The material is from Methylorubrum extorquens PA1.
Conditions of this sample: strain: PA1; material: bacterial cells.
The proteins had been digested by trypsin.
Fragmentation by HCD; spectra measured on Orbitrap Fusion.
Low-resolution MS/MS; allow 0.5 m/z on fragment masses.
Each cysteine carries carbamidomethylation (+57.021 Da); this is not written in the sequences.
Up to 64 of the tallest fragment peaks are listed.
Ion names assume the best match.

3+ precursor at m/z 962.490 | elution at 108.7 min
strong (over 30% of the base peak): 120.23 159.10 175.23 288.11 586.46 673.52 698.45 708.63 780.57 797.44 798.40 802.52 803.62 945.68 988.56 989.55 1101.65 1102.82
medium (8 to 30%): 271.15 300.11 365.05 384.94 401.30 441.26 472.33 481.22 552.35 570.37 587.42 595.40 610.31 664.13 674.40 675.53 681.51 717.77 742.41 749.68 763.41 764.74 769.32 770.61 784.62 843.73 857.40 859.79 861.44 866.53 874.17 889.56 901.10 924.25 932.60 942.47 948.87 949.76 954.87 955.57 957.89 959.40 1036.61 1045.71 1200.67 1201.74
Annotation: imm(F) 120.23 | imm(W) 159.10 | y1 175.23 | y2 288.11 | b3-NH3 300.11 | y3 401.30 | y4 472.33 | y5 586.46 | y5 M+1 587.42 | y6 673.52 | y6 M+1 674.40 | b7 698.45 | b8 797.44 | b8 M+1 798.40 | y7 802.52 | y7 M+1 803.62 | b16++ 843.73 | a9 866.53 | y15++ 889.56 | y8 988.56 | y8 M+1 989.55 | y9 1101.65 | y9 M+1 1102.82 | y10 1200.67 | y10 M+1 1201.74
Likeliest peptide: AMNPNGLVPTLEEDGFVLWESNAILR
Reliability: 99%
Chemical formula: C129H201N33O40S
Calculated monoisotopic mass: 2884.4429 Da
Share of listed intensity explained: 58%
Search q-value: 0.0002
Measured neutral mass: 2884.448 Da